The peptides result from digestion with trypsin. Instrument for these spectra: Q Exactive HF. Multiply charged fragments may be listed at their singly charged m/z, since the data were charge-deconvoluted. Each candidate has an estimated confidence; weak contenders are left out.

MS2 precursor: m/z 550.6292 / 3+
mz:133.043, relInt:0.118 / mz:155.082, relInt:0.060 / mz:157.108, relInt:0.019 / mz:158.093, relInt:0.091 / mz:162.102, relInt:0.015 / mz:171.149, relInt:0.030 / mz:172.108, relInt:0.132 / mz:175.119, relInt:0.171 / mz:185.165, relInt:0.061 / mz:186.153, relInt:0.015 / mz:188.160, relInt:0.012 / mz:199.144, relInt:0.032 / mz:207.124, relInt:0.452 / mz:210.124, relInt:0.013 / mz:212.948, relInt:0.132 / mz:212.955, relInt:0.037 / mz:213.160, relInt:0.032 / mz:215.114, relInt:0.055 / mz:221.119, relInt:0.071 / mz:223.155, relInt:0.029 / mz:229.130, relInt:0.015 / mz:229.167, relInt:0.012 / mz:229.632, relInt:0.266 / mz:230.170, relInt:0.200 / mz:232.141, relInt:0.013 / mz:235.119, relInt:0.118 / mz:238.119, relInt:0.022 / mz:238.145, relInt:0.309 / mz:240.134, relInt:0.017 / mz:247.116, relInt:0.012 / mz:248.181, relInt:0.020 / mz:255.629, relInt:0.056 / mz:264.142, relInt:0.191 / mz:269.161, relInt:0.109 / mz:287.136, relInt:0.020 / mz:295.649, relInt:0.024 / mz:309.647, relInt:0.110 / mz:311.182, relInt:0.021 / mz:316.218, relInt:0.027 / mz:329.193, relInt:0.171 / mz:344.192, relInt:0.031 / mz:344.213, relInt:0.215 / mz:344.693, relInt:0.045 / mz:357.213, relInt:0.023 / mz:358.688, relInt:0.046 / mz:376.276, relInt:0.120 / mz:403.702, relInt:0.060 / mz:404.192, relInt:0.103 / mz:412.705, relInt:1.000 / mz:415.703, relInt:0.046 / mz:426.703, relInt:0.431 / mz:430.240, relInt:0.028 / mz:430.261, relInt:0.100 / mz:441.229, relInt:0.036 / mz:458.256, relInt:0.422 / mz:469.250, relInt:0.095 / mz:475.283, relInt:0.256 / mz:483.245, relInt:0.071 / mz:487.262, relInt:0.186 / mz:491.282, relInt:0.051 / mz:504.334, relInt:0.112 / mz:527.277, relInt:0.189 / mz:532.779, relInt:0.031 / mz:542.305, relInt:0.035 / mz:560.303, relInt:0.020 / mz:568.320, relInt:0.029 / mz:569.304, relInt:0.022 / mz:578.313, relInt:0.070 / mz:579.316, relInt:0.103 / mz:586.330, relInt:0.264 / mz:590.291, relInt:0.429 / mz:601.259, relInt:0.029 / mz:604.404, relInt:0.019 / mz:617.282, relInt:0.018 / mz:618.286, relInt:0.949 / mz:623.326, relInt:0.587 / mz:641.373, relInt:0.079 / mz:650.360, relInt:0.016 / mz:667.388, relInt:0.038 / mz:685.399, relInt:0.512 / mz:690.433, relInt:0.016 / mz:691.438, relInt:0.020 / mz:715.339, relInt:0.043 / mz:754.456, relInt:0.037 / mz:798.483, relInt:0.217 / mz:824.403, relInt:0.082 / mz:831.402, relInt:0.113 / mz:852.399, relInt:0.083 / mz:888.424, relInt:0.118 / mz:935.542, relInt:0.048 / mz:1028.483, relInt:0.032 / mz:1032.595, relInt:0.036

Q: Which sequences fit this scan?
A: [+229.1629]-NNC[+57.0215]PHIVVGTPGR (confidence 99%)

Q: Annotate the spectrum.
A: 133.043 is imm(C(cam)), 155.082 is int. PG, 157.108 is y1-H2O, 158.093 is y1-NH3, 171.149 is int. VV-CO, 175.119 is y1, 185.165 is int. IV-CO, 199.144 is int. VV, 207.124 is int. PH-CO, 213.160 is int. IV, 215.114 is y2-NH3, 230.170 is tag ion, 232.141 is y2, 235.119 is int. PH, 311.182 is y3-H2O, 316.218 is a1, 329.193 is y3, 344.213 is b1, 357.213 is int. VVGT, 426.703 is b5++, 430.240 is y4, 430.261 is a2, 441.229 is b2-NH3, 458.256 is b2, 469.250 is y5-H2O, 483.245 is b6++, 487.262 is y5, 532.779 is b7++, 568.320 is y6-H2O, 569.304 is y6-NH3, 586.330 is y6, 590.291 is a3, 601.259 is b3-NH3, 618.286 is b3, 667.388 is y7-H2O, 685.399 is y7, 715.339 is b4, 798.483 is y8, 824.403 is a5, 852.399 is b5, 935.542 is y9, 1032.595 is y10

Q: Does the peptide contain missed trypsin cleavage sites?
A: Missed cleavages: none.

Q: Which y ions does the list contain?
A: y1, y2, y3, y4, y5, y6, y7, y8, y9 and y10.

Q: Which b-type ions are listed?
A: b1, b2, b3, b4, b5, b6 and b7.

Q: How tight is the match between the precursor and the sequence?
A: The theoretical m/z is 550.6296, which gives an error of -0.8 ppm.